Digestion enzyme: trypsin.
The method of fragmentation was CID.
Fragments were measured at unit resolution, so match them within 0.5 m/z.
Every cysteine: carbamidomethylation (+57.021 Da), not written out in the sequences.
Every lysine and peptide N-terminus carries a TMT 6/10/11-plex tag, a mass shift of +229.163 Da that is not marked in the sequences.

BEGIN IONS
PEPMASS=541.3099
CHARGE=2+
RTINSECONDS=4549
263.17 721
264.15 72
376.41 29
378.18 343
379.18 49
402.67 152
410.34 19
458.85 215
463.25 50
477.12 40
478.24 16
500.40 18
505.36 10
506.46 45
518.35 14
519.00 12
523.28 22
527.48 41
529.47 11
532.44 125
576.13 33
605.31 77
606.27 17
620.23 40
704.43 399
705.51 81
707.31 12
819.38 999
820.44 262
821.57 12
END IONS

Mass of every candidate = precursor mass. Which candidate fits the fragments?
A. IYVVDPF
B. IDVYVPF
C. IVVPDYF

IYVVDPF (A).

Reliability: 95%
Fragment assignments: 263.17 is y_2, 378.18 is y_3, 477.12 is y_4, 576.13 is y_5, 506.46 is b_2, 605.31 is b_3, 704.43 is b_4, 819.38 is b_5, 532.44 is prec-H2O²⁺, 379.18 is y_3 isotope, 606.27 is b_3 isotope, 705.51 is b_4 isotope, 820.44 is b_5 isotope